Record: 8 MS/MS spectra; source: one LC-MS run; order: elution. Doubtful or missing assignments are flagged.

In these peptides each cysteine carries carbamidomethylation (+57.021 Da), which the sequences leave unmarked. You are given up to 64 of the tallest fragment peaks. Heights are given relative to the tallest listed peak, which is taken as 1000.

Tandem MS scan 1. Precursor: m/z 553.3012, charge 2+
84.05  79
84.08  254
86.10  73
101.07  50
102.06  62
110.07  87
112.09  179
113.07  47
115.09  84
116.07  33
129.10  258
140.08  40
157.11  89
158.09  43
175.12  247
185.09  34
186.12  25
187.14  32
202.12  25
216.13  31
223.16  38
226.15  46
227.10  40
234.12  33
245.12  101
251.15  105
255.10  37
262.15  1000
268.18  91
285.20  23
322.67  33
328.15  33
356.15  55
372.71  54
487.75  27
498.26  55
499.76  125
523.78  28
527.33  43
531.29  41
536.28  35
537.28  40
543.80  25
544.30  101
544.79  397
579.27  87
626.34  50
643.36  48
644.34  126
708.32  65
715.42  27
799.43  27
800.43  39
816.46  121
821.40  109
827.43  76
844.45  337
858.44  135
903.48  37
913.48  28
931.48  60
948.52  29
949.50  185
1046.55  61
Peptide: RKLESTESR, 99%
Monoisotopic mass: 1104.5887 Da; Explained intensity: 64%; Cleavages seen: 6 of 8; Protein match: Prelamin-A/C (LMNA, P02545); Position in protein: 419-427; Neutral mass: 1104.588 Da
Peak annotations:
y2: 262.15
parent-NH3 2+: 544.79
b7: 844.45
imm. K-NH3: 84.08
y1: 175.12
y8: 949.50
imm. R-NH3: 112.09
a7: 816.46
y7: 821.40
y2-NH3: 245.12
parent-H2O 2+: 544.30
b2-NH3: 268.18
y1-H2O: 157.11
y5: 579.27
imm. E-H2O: 84.05
b7-NH3: 827.43
imm. L/I: 86.10
y6: 708.32
imm. E: 102.06
b8: 931.48
y1-NH3: 158.09
b4: 527.33
a8: 903.48
b8-H2O: 913.48
b2: 285.20

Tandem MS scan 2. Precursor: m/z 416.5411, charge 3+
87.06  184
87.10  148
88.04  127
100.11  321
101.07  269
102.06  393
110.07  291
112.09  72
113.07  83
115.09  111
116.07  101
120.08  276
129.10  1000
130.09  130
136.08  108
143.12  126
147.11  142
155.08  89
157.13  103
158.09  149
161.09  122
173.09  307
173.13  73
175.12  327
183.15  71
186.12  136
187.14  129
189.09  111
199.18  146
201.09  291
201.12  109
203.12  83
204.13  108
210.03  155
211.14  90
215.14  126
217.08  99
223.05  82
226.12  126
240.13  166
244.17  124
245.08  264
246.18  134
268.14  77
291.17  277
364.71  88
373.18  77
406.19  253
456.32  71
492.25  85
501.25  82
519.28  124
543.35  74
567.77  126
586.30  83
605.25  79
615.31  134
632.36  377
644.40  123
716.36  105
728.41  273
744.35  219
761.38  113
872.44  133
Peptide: GDENTVIDLGSK, 75%
Neutral mass: 1246.601 Da
Peak annotations:
y1-H2O: 129.10
imm. E: 102.06
y6: 632.36
y3: 291.17
imm. N: 87.06
y1: 147.11
y1-NH3: 130.09
imm. D: 88.04
y5: 519.28

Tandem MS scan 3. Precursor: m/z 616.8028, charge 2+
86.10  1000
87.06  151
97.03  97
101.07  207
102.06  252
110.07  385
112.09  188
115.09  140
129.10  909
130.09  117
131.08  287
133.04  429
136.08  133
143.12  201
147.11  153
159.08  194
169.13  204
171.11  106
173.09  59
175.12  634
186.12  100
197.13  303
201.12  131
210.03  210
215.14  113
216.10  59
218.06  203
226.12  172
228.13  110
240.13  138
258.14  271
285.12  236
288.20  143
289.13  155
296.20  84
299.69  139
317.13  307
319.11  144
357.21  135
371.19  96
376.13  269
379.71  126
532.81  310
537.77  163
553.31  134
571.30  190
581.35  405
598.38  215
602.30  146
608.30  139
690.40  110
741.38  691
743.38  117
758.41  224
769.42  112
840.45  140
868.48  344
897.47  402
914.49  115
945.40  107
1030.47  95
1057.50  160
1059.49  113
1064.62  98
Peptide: SACGVCPGRLR, 99%
Monoisotopic mass: 1231.5914 Da; Explained intensity: 49%; Cleavages seen: 7 of 10; Protein match: Large ribosomal subunit protein eL34 (RPL34, P49207); Position in protein: 44-54; Neutral mass: 1231.591 Da
Peak annotations:
imm. L/I: 86.10
y6-NH3: 741.38
y1: 175.12
imm. C(cam): 133.04
y5-NH3: 581.35
y8-NH3: 897.47
int(CGV): 317.13
a2: 131.08
b4: 376.13
y6: 758.41
y5: 598.38
int(CG): 218.06
b2: 159.08
imm. R-NH3: 112.09
y9 2+: 537.77
y9-NH3: 1057.50
b3: 319.11
y2: 288.20
y7-NH3: 840.45
y5 2+: 299.69
parent-NH3 2+: 608.30
y6 2+: 379.71
y8: 914.49
b9: 945.40
y6-NH3 2+: 371.19

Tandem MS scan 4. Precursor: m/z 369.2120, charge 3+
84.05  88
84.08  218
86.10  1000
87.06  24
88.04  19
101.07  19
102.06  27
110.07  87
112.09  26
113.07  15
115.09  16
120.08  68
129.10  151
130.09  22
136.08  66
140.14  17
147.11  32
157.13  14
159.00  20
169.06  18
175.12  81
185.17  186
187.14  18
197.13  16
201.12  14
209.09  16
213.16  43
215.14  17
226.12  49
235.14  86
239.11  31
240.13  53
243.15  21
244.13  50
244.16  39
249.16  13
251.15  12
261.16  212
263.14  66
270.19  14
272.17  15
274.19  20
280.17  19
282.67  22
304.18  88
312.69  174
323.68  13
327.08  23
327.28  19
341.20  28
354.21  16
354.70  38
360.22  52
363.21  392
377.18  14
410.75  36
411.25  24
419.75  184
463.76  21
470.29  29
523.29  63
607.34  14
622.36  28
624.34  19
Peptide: (pyro)-QGVLTHGRVR, 99%
Monoisotopic mass: 1104.6152 Da; Explained intensity: 63%; Cleavages seen: 7 of 9; Protein match: Small ribosomal subunit protein eS6 (RPS6, P62753); Position in protein: 65-74; Neutral mass: 1104.614 Da
Peak annotations:
imm. L/I: 86.10
y6 2+: 363.21
int(VL-CO): 185.17
y7 2+: 419.75
y5 2+: 312.69
y5-NH3 2+: 304.18
a1: 84.05
imm. H: 110.07
y1: 175.12
a3: 240.13
int(VL): 213.16
y4 2+: 244.16
y6-NH3 2+: 354.70
y7-H2O 2+: 410.75
int(TH): 239.11
y4-NH3: 470.29
imm. R-NH3: 112.09
y2: 274.19
y7 3+: 280.17
imm. Q: 101.07
int(LT-CO): 187.14
b2: 169.06
int(LT): 215.14
int(LT-H2O): 197.13
y6-H2O 2+: 354.21
y5-NH3: 607.34

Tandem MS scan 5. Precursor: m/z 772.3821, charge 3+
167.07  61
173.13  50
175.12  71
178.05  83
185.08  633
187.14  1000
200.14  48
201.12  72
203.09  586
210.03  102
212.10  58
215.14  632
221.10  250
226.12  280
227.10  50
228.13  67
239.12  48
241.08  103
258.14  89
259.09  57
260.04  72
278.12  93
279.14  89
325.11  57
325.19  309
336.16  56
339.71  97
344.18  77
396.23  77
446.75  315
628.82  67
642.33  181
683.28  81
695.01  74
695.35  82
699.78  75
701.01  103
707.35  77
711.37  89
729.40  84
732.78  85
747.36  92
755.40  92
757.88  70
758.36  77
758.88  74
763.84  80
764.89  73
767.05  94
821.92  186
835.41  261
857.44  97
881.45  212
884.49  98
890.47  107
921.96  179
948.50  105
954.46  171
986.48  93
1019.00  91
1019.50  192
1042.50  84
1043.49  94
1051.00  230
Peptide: TLEEEAKTHEAQIQEM(ox)RQK, 99%
Monoisotopic mass: 2314.1223 Da; Explained intensity: 39%; Cleavages seen: 9 of 18; Protein match: Myosin-9 (MYH9, P35579); Position in protein: 1175-1193; Neutral mass: 2314.124 Da
Peak annotations:
a2: 187.14
b2: 215.14
y6: 835.41
y17 2+: 1051.00
y17-CH4SO 2+ isotope: 1019.50
y13 2+: 821.92
y15 2+: 921.96
y7: 948.50
y17 3+: 701.01
y7-CH4SO: 884.49
y14 2+: 857.44
y16 2+: 986.48
y17-CH4SO 2+: 1019.00
y2-NH3: 258.14
y17-NH3 2+: 1042.50
b3: 344.18
y5: 707.35
y12 2+: 757.88

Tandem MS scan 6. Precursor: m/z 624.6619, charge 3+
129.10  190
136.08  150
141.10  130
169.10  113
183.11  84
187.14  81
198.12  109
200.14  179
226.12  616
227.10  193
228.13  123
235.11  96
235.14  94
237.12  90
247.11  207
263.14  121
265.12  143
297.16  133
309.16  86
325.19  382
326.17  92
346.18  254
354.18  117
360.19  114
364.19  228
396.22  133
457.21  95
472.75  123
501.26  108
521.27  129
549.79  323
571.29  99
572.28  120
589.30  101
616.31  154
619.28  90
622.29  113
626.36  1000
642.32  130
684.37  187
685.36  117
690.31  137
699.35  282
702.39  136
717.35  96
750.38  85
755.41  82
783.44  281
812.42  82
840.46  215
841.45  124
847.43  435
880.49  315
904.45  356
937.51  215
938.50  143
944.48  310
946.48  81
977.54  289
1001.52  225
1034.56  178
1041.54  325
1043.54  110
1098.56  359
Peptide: GPLGDPGPRGPPGLPGTAMK, 25%
Neutral mass: 1870.964 Da
Peak annotations:
b9: 847.43
b4: 325.19
b12: 1098.56
b10: 904.45
b12 2+: 549.79
b11: 1001.52
y1-H2O: 129.10
b11 2+: 501.26

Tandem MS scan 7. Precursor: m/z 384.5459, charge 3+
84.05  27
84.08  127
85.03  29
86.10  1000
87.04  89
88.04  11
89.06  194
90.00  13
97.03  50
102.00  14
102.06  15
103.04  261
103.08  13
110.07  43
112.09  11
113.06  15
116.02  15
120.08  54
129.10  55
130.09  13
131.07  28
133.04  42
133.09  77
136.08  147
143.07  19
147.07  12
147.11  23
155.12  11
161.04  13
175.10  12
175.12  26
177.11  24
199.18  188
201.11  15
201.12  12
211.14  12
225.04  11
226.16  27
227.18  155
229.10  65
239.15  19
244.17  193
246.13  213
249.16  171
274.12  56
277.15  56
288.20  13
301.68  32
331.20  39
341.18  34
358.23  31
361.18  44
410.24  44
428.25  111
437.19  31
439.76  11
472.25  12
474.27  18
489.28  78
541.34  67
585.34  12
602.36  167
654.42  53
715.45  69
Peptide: CLYLIGREK, 99%
Monoisotopic mass: 1150.6169 Da; Explained intensity: 60%; Cleavages seen: 5 of 8; Protein match: Unconventional myosin-Ie (MYO1E, Q12965); Position in protein: 790-798; Neutral mass: 1150.616 Da
Peak annotations:
imm. L/I: 86.10
a2: 246.13
int(LI-CO): 199.18
int(LY-CO): 249.16
y5: 602.36
int(LI): 227.18
imm. Y: 136.08
imm. K-NH3: 84.08
y4: 489.28
y6: 715.45
b2: 274.12
int(LY): 277.15
y1-H2O: 129.10
a1: 133.04
y5 2+: 301.68
y6 2+: 358.23
b3: 437.19
imm. E-H2O: 84.05
y1: 147.11
imm. E: 102.06
y1-NH3: 130.09
y4-NH3: 472.25
y5-NH3: 585.34
y7 2+: 439.76
imm. R-NH3: 112.09

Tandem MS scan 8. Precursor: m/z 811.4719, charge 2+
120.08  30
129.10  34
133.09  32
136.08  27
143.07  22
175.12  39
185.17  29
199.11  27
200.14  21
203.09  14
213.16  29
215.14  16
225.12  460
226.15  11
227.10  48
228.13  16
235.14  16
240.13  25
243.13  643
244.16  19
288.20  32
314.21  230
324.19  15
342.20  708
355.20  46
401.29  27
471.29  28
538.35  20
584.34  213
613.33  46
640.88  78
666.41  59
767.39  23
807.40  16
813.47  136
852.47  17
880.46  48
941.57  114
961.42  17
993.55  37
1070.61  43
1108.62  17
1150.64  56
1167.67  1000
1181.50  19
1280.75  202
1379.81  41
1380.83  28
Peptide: (ac)-SLVIPEKFQHILR, 99%
Monoisotopic mass: 1620.9352 Da; Explained intensity: 90%; Cleavages seen: 11 of 12; Protein match: Small ribosomal subunit protein uS13 (RPS18, P62269); Position in protein: 2-14; Neutral mass: 1620.929 Da
Peak annotations:
y9: 1167.67
b3: 342.20
b2: 243.13
b2-H2O: 225.12
a3: 314.21
y9 2+: 584.34
y10: 1280.75
y6: 813.47
y7: 941.57
y10 2+: 640.88
y5: 666.41
y9-NH3: 1150.64
int(PE): 227.10
int(PEK): 355.20
y8: 1070.61
y11: 1379.81
y1: 175.12
y2: 288.20
imm. F: 120.08
int(LV-CO): 185.17
int(LV): 213.16
y7 2+: 471.29
y3: 401.29
int(PE-CO): 199.11
y4: 538.35
a2: 215.14
b3-H2O: 324.19

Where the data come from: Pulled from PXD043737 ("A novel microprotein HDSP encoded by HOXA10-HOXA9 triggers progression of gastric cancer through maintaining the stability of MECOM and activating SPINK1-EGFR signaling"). The material is from Homo sapiens. Digestion of the proteins employed trypsin. The mass spectrometer used was Q Exactive HF, with HCD as the fragmentation method.